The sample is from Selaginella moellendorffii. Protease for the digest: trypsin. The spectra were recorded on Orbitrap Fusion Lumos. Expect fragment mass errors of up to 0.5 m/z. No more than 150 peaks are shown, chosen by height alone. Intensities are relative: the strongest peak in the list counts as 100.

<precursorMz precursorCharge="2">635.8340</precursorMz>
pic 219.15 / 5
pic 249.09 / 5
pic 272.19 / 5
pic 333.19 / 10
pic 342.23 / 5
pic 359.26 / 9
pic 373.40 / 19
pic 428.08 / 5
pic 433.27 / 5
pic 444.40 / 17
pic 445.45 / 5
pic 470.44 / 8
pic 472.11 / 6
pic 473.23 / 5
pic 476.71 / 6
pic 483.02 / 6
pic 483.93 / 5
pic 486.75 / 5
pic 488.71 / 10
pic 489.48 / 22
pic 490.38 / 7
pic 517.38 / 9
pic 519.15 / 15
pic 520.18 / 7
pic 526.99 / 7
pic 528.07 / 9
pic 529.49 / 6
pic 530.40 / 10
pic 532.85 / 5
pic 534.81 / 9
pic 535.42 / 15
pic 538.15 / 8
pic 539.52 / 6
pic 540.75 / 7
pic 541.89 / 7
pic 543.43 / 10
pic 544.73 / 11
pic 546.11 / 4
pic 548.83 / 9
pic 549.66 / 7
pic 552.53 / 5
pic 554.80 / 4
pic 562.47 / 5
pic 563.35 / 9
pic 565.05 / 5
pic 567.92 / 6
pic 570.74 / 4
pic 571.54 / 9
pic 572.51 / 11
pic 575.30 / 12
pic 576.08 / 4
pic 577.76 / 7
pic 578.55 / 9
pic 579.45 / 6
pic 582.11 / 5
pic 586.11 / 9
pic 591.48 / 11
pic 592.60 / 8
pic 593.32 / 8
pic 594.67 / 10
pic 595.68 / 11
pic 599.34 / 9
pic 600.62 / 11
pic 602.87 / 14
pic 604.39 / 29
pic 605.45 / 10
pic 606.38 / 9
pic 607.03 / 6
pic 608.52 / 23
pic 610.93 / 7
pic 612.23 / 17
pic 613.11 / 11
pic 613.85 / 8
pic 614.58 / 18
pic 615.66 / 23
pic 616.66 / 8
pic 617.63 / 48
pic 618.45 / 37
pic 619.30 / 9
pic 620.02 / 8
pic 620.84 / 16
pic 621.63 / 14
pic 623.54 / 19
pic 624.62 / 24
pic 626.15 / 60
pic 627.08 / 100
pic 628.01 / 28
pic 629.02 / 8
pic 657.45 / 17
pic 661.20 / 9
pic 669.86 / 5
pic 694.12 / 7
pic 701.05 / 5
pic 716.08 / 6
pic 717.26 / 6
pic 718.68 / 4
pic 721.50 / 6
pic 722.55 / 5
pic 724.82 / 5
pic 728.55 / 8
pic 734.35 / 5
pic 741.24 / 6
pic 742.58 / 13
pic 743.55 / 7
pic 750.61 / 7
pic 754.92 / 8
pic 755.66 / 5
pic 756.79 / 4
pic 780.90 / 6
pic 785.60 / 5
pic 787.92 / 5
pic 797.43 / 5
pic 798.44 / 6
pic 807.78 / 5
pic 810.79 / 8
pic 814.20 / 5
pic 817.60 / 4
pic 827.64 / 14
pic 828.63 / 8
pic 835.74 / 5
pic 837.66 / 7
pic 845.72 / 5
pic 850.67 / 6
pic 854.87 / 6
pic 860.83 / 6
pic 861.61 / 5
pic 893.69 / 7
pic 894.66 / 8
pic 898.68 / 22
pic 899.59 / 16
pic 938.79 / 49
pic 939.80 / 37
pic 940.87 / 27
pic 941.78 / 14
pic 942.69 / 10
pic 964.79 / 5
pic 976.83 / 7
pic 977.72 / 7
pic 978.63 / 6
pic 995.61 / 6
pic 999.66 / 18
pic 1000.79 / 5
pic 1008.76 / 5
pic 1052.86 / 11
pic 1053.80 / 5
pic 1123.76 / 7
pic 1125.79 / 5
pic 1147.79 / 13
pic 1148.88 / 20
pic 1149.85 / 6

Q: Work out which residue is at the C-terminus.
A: Arginine (R).

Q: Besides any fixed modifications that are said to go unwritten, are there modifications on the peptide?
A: Yes - oxidation on M1.

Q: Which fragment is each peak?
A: 219.15 is b2; 333.19 is b3; 373.40 is y3; 444.40 is y4; 445.45 is y4 13C; 529.49 is b5; 543.43 is y5; 614.58 is y6; 627.08 is parent-18(2+); 657.45 is b6; 728.55 is b7; 742.58 is y7; 743.55 is y7 13C; 827.64 is b8; 828.63 is b8 13C; 898.68 is b9; 899.59 is b9 13C; 938.79 is y9; 939.80 is y9 13C; 999.66 is b10; 1000.79 is b10 13C; 1052.86 is y10; 1053.80 is y10 13C; 1123.76 is y11

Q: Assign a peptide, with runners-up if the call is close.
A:
1. M(ox)ANPVQAVATPR [99%]

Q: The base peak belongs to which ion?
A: m/z 627.08: parent-18(2+), the whole peptide after loss of water.

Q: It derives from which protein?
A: p-coumaroyl shikimate/quinate 3'-hydroxylase (C3'H1-2, D8SCG3), residues 506 to 517; number of other genes with the same peptide: 1.